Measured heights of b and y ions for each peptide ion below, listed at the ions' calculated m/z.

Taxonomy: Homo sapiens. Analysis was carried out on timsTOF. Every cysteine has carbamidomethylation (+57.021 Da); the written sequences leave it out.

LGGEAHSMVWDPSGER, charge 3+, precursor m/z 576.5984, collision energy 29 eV
• 273.14 (0.22) "y5(2+)"
• 330.65 (0.51) "y6(2+)"
• 361.18 (0.37) "y3"
• 441.71 (0.27) "b9(2+)"
• 448.22 (0.30) "y4"
• 534.75 (0.32) "b10(2+)"
• 545.27 (0.61) "y5"
• 565.27 (0.20) "b6"
• 582.26 (0.59) "y10(2+)"
• 592.26 (0.24) "b11(2+)"
• 650.79 (0.17) "y11(2+)"
• 652.30 (0.24) "b7"
• 660.29 (0.24) "y6"
• 750.83 (0.29) "y13(2+)"
• 779.34 (0.24) "y14(2+)"
• 783.35 (0.23) "b8"
• 807.85 (1.00) "y15(2+)"
• 846.37 (0.36) "y7"
• 882.41 (0.23) "b9"
• 945.44 (0.13) "y8"
• 1068.49 (0.27) "b10"
• 1076.48 (0.21) "y9"
• 1163.52 (0.12) "y10"
• 1183.52 (0.14) "b11"

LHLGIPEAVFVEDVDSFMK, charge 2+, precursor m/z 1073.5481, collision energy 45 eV
• 251.15 (0.58) "b2"
• 364.23 (0.35) "b3"
• 421.26 (0.65) "b4"
• 512.25 (0.43) "y4"
• 534.34 (1.00) "b5"
• 627.28 (0.31) "y5"
• 841.38 (0.54) "y7"
• 970.42 (0.49) "y8"
• 1176.68 (0.44) "b11"
• 1305.72 (0.39) "b12"
• 1315.62 (0.21) "y11"
• 1612.76 (0.23) "y14"
• 1634.84 (0.20) "b15"

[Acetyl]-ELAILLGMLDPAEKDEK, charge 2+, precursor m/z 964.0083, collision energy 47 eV
• 276.16 (0.10) "y2"
• 285.14 (0.50) "b2"
• 356.18 (1.00) "b3"
• 391.18 (0.26) "y3"
• 469.27 (0.33) "b4"
• 519.28 (0.26) "y4"
• 582.35 (0.38) "b5"
• 648.32 (0.39) "y5"
• 695.43 (0.41) "b6"
• 719.36 (0.29) "y6"
• 752.46 (0.30) "b7"
• 816.41 (0.28) "y7"
• 883.50 (0.27) "b8"
• 931.44 (0.29) "y8"
• 1044.52 (0.30) "y9"
• 1111.61 (0.14) "b10"
• 1175.56 (0.26) "y10"
• 1232.58 (0.35) "y11"
• 1345.67 (0.25) "y12"
• 1458.75 (0.35) "y13"

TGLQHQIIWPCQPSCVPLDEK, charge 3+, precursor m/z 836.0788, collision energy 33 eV
• 276.16 (0.25) "y2"
• 391.18 (0.21) "y3"
• 446.26 (0.28) "b8(2+)"
• 474.23 (0.25) "y8(2+)"
• 522.76 (0.39) "y9(2+)"
• 539.30 (0.39) "b9(2+)"
• 586.78 (0.34) "y10(2+)"
• 587.82 (0.22) "b10(2+)"
• 601.32 (0.56) "y5"
• 665.34 (0.09) "b6"
• 667.84 (0.34) "b11(2+)"
• 700.39 (0.23) "y6"
• 715.33 (0.81) "y12(2+)"
• 731.87 (0.58) "b12(2+)"
• 778.42 (0.53) "b7"
• 780.39 (0.30) "b13(2+)"
• 808.37 (0.11) "y13(2+)"
• 860.42 (0.20) "y7"
• 864.91 (0.43) "y14(2+)"
• 891.50 (1.00) "b8"
• 903.92 (0.28) "b15(2+)"
• 921.45 (0.11) "y15(2+)"
• 947.45 (0.30) "y8"
• 953.46 (0.25) "b16(2+)"
• 1044.50 (0.43) "y9"
• 1077.58 (0.62) "b9"
• 1172.56 (0.21) "y10"
• 1174.58 (0.17) "y19(2+)"
• 1332.59 (0.22) "y11"
• 1334.67 (0.10) "b11"
• 1429.65 (0.13) "y12"
• 1462.73 (0.09) "b12"

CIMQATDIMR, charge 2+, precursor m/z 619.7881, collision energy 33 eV
• 274.12 (0.71) "b2"
• 306.16 (0.48) "y2"
• 405.16 (0.89) "b3"
• 419.24 (0.63) "y3"
• 533.22 (0.98) "b4"
• 534.27 (0.57) "y4"
• 604.26 (0.18) "b5"
• 635.32 (0.48) "y5"
• 706.36 (0.94) "y6"
• 820.33 (0.45) "b7"
• 834.41 (1.00) "y7"
• 965.45 (0.62) "y8"

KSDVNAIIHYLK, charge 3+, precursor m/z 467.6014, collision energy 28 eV
• 337.21 (0.83) "y5(2+)"
• 393.75 (1.00) "y6(2+)"
• 423.26 (0.46) "y3"
• 429.27 (0.68) "y7(2+)"
• 430.23 (0.93) "b4"
• 486.29 (0.78) "y8(2+)"
• 489.77 (0.60) "b9(2+)"
• 535.82 (0.67) "y9(2+)"
• 544.27 (0.82) "b5"
• 560.32 (0.89) "y4"
• 571.30 (0.57) "b10(2+)"
• 593.33 (0.79) "y10(2+)"
• 615.31 (0.43) "b6"
• 673.40 (0.56) "y5"
• 728.39 (0.73) "b7"
• 786.49 (0.73) "y6"
• 841.48 (0.45) "b8"
• 857.52 (0.65) "y7"
• 971.57 (0.29) "y8"
• 978.54 (0.34) "b9"
• 1070.64 (0.38) "y9"

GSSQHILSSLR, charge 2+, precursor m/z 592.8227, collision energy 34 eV
• 497.21 (0.61) "b5"
• 575.35 (0.58) "y5"
• 610.29 (0.86) "b6"
• 688.44 (1.00) "y6"
• 825.49 (0.60) "y7"
• 953.55 (0.52) "y8"

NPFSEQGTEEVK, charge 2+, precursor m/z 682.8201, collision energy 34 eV
• 359.17 (0.96) "b3"
• 375.22 (1.00) "y3"
• 446.20 (0.37) "b4"
• 662.34 (0.90) "y6"
• 703.30 (0.68) "b6"
• 790.39 (0.83) "y7"
• 861.37 (0.37) "b8"
• 919.44 (0.97) "y8"
• 1006.47 (0.55) "y9"
• 1153.54 (0.88) "y10"